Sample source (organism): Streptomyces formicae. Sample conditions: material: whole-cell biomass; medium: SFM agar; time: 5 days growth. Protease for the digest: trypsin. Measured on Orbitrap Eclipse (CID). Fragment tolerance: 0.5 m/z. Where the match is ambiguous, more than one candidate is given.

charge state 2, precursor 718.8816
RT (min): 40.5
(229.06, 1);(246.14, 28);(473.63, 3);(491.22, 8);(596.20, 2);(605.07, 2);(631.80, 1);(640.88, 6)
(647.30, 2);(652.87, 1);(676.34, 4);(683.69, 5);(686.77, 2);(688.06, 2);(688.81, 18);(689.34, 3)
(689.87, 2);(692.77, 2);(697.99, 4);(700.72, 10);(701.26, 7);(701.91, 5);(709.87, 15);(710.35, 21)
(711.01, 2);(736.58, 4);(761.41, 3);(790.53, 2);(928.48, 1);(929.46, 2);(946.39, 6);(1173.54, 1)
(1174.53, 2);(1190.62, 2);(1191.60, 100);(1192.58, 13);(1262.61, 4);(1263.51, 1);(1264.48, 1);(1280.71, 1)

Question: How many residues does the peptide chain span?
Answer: Number of residues: 10.

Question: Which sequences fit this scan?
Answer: [+304.2071]-ADRNPAFDAR
Assignment confidence: 99%
Next best: none

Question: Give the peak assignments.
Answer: 246.14 is y2, 676.34 is y6, 790.53 is y7, 946.39 is y8, 473.63 is y8(2+), 491.22 is b2, 761.41 is b4, 1191.60 is b8, 1262.61 is b9, 928.48 is y8-18, 1174.53 is b8-17, 709.87 is prec-18(2+), 1192.58 is b8 iso1, 1263.51 is b9 iso1